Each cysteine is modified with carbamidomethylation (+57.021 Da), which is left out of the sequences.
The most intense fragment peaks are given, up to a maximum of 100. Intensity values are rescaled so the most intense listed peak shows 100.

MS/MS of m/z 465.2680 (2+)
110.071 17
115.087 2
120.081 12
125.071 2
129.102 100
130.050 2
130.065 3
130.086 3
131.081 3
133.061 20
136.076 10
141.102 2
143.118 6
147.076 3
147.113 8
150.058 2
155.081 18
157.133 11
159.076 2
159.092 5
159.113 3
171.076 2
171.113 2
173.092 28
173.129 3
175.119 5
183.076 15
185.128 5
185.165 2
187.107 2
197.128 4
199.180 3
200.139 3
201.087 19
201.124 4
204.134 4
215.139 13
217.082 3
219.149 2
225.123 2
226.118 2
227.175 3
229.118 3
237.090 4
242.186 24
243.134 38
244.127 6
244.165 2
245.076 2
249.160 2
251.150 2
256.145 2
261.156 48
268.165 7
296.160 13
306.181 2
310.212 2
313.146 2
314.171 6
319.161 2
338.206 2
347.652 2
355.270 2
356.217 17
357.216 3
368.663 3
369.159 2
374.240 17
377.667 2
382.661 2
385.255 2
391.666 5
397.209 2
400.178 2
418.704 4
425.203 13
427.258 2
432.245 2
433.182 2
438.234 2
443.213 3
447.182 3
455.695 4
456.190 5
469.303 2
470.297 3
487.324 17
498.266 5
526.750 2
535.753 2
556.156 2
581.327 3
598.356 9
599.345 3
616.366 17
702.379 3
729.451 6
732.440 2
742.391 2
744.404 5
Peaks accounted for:
- 133.06: y1 +N
- 261.16: y2 +K
- 374.24: y3 +L
- 487.32: y4 +L
- 244.17: y4 2+
- 616.37: y5 +E
- 729.45: y6 +L
- 201.09: b2 +EA
- 314.17: b3 +L
- 443.21: b4 +E
- 244.13: y2-NH3
- 357.22: y3-NH3
- 470.30: y4-NH3
- 598.36: y5-H2O
- 599.35: y5-NH3
- 183.08: b2-H2O
- 296.16: b3-H2O
- 425.20: b4-H2O
- 173.09: a2
- 338.21: int LEL-H2O
- 355.27: int LLK
- 356.22: int LEL
- 427.26: int ALEL
- 469.30: int LELL
Suggested sequence: EALELLKN (confidence 99%)
Modified residues: none
Chemical formula: C41H72N10O14
Explained intensity: 38%
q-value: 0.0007
Protein: Alpha-enolase (ENO1, Q9XSJ4)
Location: 222-229
Taxon: Bos taurus
Residues the ladder does not order: E1-A2

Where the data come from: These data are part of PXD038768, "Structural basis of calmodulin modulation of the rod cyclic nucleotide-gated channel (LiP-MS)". The sample was taken from Bos taurus. Limited proteolysis coupled to mass spectrometry (LiP-MS) was used to map structural changes in the rod cyclic nucleotide-gated channel when it binds calmodulin, directly in native bovine rod outer segment membranes. Membrane suspensions were incubated with increasing amounts of calmodulin (0-3 ug) and briefly digested with proteinase K (LiP), or mock-treated with water as trypsin-only controls, in quadruplicates. Rod outer segments in LiP buffer, calmodulin titration, 5 min proteinase K or water, boiled, deoxycholate, TCEP/iodoacetamide, trypsin/Lys-C, C18 cleanup; Easy-nLC 1200 C18 120 min gradient, Orbitrap Exploris 480, 41-window DIA; pooled DDA for library. Proteins were digested with trypsin. The spectra come from Orbitrap Exploris 480, and fragmentation was by HCD.